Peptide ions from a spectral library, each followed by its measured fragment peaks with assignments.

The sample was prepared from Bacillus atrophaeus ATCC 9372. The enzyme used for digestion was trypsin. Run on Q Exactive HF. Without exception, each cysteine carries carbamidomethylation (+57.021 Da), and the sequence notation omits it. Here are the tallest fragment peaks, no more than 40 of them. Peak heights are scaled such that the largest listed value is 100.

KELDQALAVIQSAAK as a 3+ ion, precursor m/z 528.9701
(110.071,27) (120.081,55) (129.102,43) [y1-H2O] (136.076,23)
(143.118,20) (147.113,20) [y1] (171.113,16) (175.119,28)
(185.165,100) (213.159,23) (215.139,21) (242.150,26)
(258.108,27) (306.159,26) (371.190,25) (376.219,24) [y4]
(388.679,21) (445.700,38) (452.555,26) (486.262,15) [b4]
(492.223,30) (502.242,51) (504.278,40) [y5] (558.785,19)
(614.310,31) [b5] (617.361,81) [y6] (623.302,22) (639.293,46)
(665.289,15) (678.328,26) (678.821,53) (685.351,71) [b6]
(716.429,48) [y7] (787.465,64) [y8] (798.437,30) [b7] (833.369,18)
(869.484,30) [b8] (890.394,85) (1003.474,56) (1116.552,17)
Confidence in the match: 99%

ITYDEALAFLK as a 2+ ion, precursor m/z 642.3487
(120.081,10) [imm. F] (129.102,13) [y1-H2O] (130.086,8) [y1-NH3] (136.075,74) [imm. Y]
(142.122,39) (147.112,20) [y1] (169.133,8) (171.113,9)
(175.118,8) (185.128,10) [internal AL] (185.165,30) (187.144,100) [a2]
(197.128,19) [b2-H2O] (213.159,39) (215.138,58) [b2] (237.123,31)
(260.197,15) [y2] (279.097,12) [internal YD] (298.213,10) (316.113,12) [internal DEA]
(326.243,16) (380.144,9) [internal TYD] (397.280,13) (407.264,30) [y3]
(478.302,31) [y4] (500.237,12) (547.320,23) (591.386,21) [y5]
(647.300,9) (662.341,19) (662.430,14) (775.432,37)
(791.466,33) [y7] (792.479,11) (888.513,35) (906.491,59) [y8]
(959.552,34) (1069.555,76) [y9] (1072.633,23) (1170.603,34) [y10]
Confidence in the match: 99%

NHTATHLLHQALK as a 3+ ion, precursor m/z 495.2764
(106.087,33) (110.072,95) [imm. H] (121.425,18) (129.102,66) [y1-H2O]
(130.086,31) [y1-NH3] (147.112,44) [y1] (235.082,39) [b2-NH3] (252.109,63) [b2]
(266.123,17) (266.161,37) (322.650,19) [b6-H2O++] (331.654,39) [b6++]
(349.199,28) (360.915,97) (367.168,28) (367.212,32)
(378.924,69) (401.885,19) (428.718,36) (450.245,38) [internal LHQA]
(454.902,80) (460.230,59) (463.741,18) (472.915,85)
(477.255,100) (477.865,34) (480.290,26) [y8++] (483.928,20)
(489.598,44) [precursor-NH3+++] (490.887,22) (513.267,25) [b9++] (577.802,23)
(596.350,38) [y5] (616.863,26) [y11++] (709.435,63) [y6] (1305.663,16)
Confidence in the match: 99%

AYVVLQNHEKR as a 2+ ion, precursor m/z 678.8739
(120.158,19) (126.397,24) (175.118,40) [y1] (203.120,21)
(207.112,53) [a2] (231.116,25) (235.108,100) [b2] (303.212,26) [y2]
(310.436,23) (334.174,61) [b3] (432.256,23) [y3] (462.749,24) [y7++]
(482.822,21) (512.291,24) [y8++] (561.821,32) [y9++] (683.362,29) [y5]
(782.879,22) (811.415,37) [y6] (924.497,74) [y7] (1023.567,70) [y8]
Confidence in the match: 99%

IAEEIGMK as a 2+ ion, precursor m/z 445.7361
(69.070,6) (72.081,3) (73.047,13) (84.081,4) [imm. K-NH3]
(86.097,100) [imm. L/I] (91.058,21) (110.071,2) (120.081,4)
(129.102,6) [y1-H2O] (130.086,3) [y1-NH3] (136.075,11) (147.112,6) [y1]
(149.045,10) (157.133,21) [a2] (167.055,16) (175.119,3)
(185.128,11) [b2] (207.112,8) (215.138,2) (223.063,3)
(225.042,6) (260.195,5) (278.152,3) [y2] (324.990,2)
(330.128,3) [internal AEE] (335.174,10) [y3] (341.017,14) (342.015,4)
(342.996,3) (355.069,3) (359.027,81) (425.212,2)
(429.088,3) (448.257,6) [y4] (577.302,5) [y5] (645.374,3)
(653.322,3) (654.326,5) (706.341,9) [y6] (777.381,9) [y7]
Confidence in the match: 99%